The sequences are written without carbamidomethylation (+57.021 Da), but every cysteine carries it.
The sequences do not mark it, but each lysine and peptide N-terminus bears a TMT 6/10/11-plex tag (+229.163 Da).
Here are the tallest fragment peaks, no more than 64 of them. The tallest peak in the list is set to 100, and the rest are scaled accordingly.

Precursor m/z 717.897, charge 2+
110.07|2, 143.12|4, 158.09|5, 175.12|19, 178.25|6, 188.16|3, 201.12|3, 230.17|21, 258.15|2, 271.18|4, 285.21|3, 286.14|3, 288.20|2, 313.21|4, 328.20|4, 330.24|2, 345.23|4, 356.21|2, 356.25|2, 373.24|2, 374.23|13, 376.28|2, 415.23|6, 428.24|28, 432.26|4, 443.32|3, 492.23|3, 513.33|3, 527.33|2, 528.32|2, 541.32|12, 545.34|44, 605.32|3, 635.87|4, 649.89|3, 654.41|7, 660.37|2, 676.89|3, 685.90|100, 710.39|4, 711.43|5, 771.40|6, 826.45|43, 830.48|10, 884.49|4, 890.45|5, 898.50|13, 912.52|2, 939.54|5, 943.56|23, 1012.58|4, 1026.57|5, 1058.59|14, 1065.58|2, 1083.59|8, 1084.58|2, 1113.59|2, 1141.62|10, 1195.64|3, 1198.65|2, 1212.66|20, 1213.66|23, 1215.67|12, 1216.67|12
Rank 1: M[+15.9949]DILGDISGIR
Confidence: 0.99
Could also be: -
Modifications: oxidation on M1; Molecular formula: C58[13C]4H108N15[15N]O20S; Calculated monoisotopic mass: 1433.7751 Da; Matched intensity: 68%; Protein's organism: Desulfitobacterium hafniense; Observed mass: 1433.779 Da; Stretches of unproven order: L4-G5
Peak identities: parent-CH4SO 2+ (685.90), y5 (545.34), b6-CH4SO (826.45), b2-CH4SO (428.24), y9 (943.56), intact tag (230.17), y1 (175.12), y10 (1058.59), b3-CH4SO (541.32), y8 (830.48), b9-CH4SO (1083.59), b4-CH4SO (654.41), y4-NH3 (415.23), b5-CH4SO (711.43), y1-NH3 (158.09), b6 (890.45), b8-CH4SO (1026.57), b7-CH4SO (939.54), y3 (345.23), y3-NH3 (328.20), y4 (432.26), y2-NH3 (271.18), internal LGD (286.14), b2 (492.23), b3 (605.32), y6 (660.37), internal ISG (258.15), y5-H2O (527.33), y5-NH3 (528.32), y2 (288.20)

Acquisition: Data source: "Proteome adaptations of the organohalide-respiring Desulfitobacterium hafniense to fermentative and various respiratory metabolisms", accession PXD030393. The analysed material came from Desulfitobacterium hafniense DCB-2. Experimental condition: strain: DCB-2; material: cells; extract: OFF-Gel peptide fraction; fraction: 01. Peptides were generated by digestion with trypsin. Instrument: Orbitrap Fusion Lumos (fragmentation by HCD).